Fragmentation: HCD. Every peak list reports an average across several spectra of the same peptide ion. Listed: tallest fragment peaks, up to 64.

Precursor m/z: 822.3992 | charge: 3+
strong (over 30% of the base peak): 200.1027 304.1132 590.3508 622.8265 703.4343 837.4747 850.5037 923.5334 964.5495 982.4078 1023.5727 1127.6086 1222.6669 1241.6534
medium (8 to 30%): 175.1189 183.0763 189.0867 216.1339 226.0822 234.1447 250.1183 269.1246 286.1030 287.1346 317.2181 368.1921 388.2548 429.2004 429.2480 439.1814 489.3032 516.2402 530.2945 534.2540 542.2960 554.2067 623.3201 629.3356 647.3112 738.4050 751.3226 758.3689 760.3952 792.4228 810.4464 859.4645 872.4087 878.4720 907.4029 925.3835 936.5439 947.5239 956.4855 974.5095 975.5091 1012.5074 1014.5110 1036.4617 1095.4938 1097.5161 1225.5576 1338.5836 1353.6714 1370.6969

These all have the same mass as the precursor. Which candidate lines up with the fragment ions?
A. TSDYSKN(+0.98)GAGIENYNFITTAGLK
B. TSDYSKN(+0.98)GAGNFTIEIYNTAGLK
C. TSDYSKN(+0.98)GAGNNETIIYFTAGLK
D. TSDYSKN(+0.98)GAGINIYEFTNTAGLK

A, which is TSDYSKN(+0.98)GAGIENYNFITTAGLK. Count of matched b and y ions: 19 for A, 10 for B, 9 for C and 11 for D.

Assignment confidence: 0.99
Peak assignments: {"y3": 317.22, "y4": 388.25, "y5": 489.30, "y6": 590.35, "y7": 703.43, "y8": 850.50, "y9": 964.55, "y10": 1127.61, "y11": 1241.65, "y12": 1370.70, "y18++": 956.49, "b2": 189.09, "b3": 304.11, "b5": 554.21, "b9": 925.38, "b10": 982.41, "b11": 1095.49, "b13": 1338.58, "b14++": 751.32, "y9-NH3": 947.52, "y12-NH3": 1353.67, "b3-H2O": 286.10, "internal SK": 216.13}